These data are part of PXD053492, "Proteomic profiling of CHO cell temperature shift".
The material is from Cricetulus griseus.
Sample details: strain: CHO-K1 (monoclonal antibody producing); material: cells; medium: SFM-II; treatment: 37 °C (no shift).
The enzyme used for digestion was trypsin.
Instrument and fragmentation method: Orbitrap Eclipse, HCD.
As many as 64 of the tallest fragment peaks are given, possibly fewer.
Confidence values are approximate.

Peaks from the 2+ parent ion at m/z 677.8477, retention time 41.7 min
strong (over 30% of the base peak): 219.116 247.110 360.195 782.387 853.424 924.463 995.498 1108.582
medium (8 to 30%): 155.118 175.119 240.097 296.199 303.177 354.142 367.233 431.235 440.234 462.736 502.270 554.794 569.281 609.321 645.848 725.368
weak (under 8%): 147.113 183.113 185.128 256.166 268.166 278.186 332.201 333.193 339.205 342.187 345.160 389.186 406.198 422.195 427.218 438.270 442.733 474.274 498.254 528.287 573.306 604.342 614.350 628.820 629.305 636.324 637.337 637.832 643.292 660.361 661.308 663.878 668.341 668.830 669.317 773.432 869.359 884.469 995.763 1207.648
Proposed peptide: M[Oxidation]VLAAAGGVEHQR
Chance of being right: 99%
Theoretical neutral mass: 1353.6823 Da; Error: -1.1 ppm; Bonds covered: 12 of 12; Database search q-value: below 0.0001; Measured neutral mass: 1353.681 Da; Residues whose order the peaks leave open: none
Interpreted peaks:
m/z 175.119: y1+
m/z 303.177: y2+
m/z 440.234: y3+
m/z 569.281: y4+
m/z 668.341: y5+
m/z 725.368: y6+
m/z 782.387: y7+
m/z 853.424: y8+
m/z 427.218: y8++
m/z 924.463: y9+
m/z 462.736: y9++
m/z 995.498: y10+
m/z 498.254: y10++
m/z 1108.582: y11+
m/z 554.794: y11++
m/z 1207.648: y12+
m/z 247.110: b2+
m/z 360.195: b3+
m/z 431.235: b4+
m/z 502.270: b5+
m/z 573.306: b6+
m/z 183.113: b2-CH4SO+
m/z 296.199: b3-CH4SO+
m/z 342.187: b3-H2O+
m/z 367.233: b4-CH4SO+
m/z 438.270: b5-CH4SO+
m/z 219.116: a2+
m/z 332.201: a3+
m/z 474.274: a5+
m/z 645.848: prec-CH4SO++
m/z 185.128: internal-LA
m/z 256.166: internal-LAA